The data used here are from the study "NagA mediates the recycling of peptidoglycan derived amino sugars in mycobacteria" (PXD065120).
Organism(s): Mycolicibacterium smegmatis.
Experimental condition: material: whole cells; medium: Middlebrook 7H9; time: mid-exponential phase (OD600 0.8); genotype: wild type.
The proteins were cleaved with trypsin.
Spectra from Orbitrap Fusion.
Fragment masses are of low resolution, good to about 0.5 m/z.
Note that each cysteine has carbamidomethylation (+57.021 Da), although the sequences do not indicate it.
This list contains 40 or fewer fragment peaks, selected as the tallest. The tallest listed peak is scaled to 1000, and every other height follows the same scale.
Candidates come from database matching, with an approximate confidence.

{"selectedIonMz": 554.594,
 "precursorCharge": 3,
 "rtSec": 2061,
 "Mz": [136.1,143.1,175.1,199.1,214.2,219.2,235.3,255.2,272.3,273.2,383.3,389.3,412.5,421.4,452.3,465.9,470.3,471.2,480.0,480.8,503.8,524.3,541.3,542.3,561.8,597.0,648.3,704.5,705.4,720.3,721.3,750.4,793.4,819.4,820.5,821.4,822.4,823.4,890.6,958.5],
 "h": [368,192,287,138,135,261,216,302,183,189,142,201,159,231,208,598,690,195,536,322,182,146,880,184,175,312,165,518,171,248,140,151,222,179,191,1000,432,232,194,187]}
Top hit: DTDRDFAHYAPTPR (99%)
PTMs: none; Formula: C72H104N22O24; Calculated monoisotopic mass: 1660.7594 Da; Share of listed intensity explained: 60%; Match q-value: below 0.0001; Organism: Mycolicibacterium smegmatis; Residues whose order the peaks leave open: D1-F6, P11-T12
Peak assignments:
136.1	imm Y
175.1	y1
199.1	b2-H2O
255.2	y2-NH3
272.3	y2
421.4	y7++
452.3	y4-H2O
470.3	y4
480.0	b8++
524.3	y5-NH3
541.3	y5
542.3	y5 iso1
597.0	b10++
704.5	y6
705.4	y6 iso1
750.4	b6
821.4	b7
822.4	b7 iso1
958.5	b8